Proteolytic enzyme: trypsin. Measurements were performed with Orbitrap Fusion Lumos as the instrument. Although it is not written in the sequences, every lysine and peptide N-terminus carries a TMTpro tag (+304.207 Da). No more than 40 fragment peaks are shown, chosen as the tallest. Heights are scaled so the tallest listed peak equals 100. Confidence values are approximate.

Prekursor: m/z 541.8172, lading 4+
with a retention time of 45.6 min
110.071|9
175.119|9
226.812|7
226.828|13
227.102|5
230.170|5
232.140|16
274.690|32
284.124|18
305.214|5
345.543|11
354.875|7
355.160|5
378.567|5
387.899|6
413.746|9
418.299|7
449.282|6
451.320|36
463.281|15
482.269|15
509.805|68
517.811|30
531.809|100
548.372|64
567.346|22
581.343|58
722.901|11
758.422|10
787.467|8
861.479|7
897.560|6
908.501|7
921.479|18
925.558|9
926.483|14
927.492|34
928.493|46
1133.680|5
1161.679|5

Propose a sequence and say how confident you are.
RDIHVHVPEGATPK
Confidence in the match: very strong, 99%
Other candidates: none

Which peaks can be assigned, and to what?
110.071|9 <imm. H>
175.119|9 <none>
226.812|7 <none>
226.828|13 <none>
227.102|5 <int. PE>
230.170|5 <none>
232.140|16 <none>
274.690|32 <y2++>
284.124|18 <int. PEG>
305.214|5 <cleaved tag>
345.543|11 <none>
354.875|7 <b6+++>
355.160|5 <int. PEGA>
378.567|5 <none>
387.899|6 <b7+++>
413.746|9 <b4++>
418.299|7 <none>
449.282|6 <none>
451.320|36 <y1>
463.281|15 <b5++>
482.269|15 <b10+++>
509.805|68 <none>
517.811|30 <none>
531.809|100 <b6++>
548.372|64 <y2>
567.346|22 <none>
581.343|58 <b7++>
722.901|11 <b10++>
758.422|10 <b11++>
787.467|8 <none>
861.479|7 <none>
897.560|6 <a5>
908.501|7 <none>
921.479|18 <none>
925.558|9 <b5>
926.483|14 <none>
927.492|34 <none>
928.493|46 <none>
1133.680|5 <a7>
1161.679|5 <b7>